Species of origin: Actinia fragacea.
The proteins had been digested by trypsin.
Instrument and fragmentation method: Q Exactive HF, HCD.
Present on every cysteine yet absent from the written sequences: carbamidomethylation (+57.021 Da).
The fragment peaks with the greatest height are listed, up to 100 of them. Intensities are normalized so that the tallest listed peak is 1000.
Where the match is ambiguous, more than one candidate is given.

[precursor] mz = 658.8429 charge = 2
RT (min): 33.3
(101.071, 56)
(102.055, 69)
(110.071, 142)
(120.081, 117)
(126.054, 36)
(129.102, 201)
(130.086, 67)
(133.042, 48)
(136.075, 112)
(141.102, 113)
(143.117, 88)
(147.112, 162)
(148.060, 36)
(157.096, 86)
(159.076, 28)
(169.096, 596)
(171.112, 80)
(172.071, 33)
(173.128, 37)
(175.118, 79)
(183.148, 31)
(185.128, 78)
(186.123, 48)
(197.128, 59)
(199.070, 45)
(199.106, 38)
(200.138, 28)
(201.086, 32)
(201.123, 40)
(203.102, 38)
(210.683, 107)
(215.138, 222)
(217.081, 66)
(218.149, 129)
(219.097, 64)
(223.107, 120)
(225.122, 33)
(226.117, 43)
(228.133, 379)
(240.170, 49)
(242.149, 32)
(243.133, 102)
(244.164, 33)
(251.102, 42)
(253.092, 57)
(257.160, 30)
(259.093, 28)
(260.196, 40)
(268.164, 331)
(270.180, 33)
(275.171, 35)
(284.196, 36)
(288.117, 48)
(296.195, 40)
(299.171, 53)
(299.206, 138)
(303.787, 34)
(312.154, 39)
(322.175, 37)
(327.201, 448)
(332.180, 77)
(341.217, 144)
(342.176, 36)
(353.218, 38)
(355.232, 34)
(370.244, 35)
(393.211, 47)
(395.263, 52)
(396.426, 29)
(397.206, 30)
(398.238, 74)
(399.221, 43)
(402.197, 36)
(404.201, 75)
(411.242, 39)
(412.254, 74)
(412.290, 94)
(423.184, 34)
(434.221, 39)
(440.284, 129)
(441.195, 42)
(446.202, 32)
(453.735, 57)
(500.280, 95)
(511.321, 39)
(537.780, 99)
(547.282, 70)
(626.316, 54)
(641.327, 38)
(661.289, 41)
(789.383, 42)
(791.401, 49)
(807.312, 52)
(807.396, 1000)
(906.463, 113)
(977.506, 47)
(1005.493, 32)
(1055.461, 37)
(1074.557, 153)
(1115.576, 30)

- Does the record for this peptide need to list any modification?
  Nope.

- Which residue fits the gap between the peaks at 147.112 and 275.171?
  The spacing of 128.059 matches glutamine (Q), whose residue mass is 128.059.

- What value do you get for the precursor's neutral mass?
  1315.671 Da. Working: subtract the proton mass 1.00728 from the m/z, then multiply by 2.

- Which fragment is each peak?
  147.112 y1 +K; 275.171 y2 +Q; 547.282 y5 +GQS; 807.396 y7 +PY; 404.201 y7^2; 906.463 y8 +V; 453.735 y8^2; 977.506 y9 +A; 1074.557 y10 +P; 537.780 y10^2; 243.133 b2 +EI; 129.102 y1-H2O; 130.086 y1-NH3; 257.160 y2-H2O; 789.383 y7-H2O; 225.122 b2-H2O; 322.175 b3-H2O; 393.211 b4-H2O; 102.055 a1; 215.138 a2; 268.164 internal PAV; 446.202 internal PYGQ; 661.289 internal PYGQSQ; 101.071 Q immonium; 136.075 Y immonium

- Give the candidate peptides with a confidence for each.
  {"EIPAVPYGQSQK": "99%"}

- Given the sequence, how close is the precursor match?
  m/z calculated: 658.8459. Resulting error: -4.5 ppm.